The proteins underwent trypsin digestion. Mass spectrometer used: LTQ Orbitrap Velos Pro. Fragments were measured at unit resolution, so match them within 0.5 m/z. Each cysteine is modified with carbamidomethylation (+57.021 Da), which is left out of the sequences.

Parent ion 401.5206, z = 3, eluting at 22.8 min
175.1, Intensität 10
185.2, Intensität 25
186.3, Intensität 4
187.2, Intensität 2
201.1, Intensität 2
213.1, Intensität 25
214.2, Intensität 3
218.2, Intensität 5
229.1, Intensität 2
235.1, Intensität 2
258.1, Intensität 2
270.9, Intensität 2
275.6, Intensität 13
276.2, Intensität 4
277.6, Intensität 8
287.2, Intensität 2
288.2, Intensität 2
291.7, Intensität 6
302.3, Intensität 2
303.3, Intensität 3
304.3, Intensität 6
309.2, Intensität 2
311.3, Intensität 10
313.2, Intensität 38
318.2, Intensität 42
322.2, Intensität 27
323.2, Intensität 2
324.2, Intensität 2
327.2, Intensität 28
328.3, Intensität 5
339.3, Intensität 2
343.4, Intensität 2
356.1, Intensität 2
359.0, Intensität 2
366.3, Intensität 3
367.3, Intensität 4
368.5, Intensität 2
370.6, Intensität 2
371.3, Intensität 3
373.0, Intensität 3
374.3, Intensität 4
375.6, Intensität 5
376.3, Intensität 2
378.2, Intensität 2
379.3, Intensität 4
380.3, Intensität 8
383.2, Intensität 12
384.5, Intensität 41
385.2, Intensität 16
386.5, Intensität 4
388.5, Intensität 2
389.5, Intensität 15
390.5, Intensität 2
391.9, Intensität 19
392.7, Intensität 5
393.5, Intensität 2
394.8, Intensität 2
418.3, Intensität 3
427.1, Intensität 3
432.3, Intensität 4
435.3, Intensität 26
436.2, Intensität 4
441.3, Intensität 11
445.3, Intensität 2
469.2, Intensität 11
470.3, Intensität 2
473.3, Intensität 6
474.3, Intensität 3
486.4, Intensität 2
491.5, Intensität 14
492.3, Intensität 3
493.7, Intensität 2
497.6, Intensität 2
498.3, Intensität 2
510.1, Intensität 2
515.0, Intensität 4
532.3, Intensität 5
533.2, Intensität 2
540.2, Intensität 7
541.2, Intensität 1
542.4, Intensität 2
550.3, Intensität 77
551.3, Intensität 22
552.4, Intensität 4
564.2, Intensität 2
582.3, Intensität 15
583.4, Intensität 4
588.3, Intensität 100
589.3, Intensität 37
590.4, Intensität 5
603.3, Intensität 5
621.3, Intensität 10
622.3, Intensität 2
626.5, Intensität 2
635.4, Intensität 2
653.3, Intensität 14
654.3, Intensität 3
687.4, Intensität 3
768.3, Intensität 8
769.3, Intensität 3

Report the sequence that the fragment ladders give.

Neutral mass 1201.540 Da (precursor m/z 401.5206, 3+).

y ladder, read from the C-terminal end, beginning with water plus a proton (19.018):
y1 175.1: +156.1 = R
y2 322.2: +147.1 = a mass that would fit F, or M(+15.99)
y3 435.3: +113.1 = L/I
y4 550.3: +115.0 = D
y5 621.3: +71.0 = A
What is left from the last y ion to MH+: 581.2 = residues left unassigned

From the N-terminus, the b series, with one proton (1.007) as its origin:
b ion 469.2: +468.2 = residues left unassigned
b ion 582.3: +113.1 = L/I
b ion 653.3: +71.0 = A
b ion 768.3: +115.0 = D
Gap between the last b ion and the whole peptide (MH+, less water): 416.2 = residues left unassigned

Reading, N- to C-terminus: <gap 468.2>LADL<gap 147.1>R (unresolved stretches are given as masses). I and L are not distinguished.

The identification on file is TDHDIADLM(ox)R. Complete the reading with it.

468.2: TDHD, 468.160 by calculation
147.1: M(ox), 147.035 by calculation
Total: 1201.540 Da calculated, 1201.540 Da from the precursor.

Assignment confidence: confident, 99%
What each peak is:
550.3 → y4
318.2 → b6-H2O^2
384.5 → b7^2
327.2 → b6^2
322.2 → y2
435.3 → y3
582.3 → b5
653.3 → b6
275.6 → y4^2
469.2 → b4
441.3 → b8^2
311.3 → y5^2
175.1 → y1
621.3 → y5
768.3 → b7
436.2 → y3 13C
583.4 → b5 13C
654.3 → b6 13C
769.3 → b7 13C
622.3 → y5 13C
470.3 → b4 13C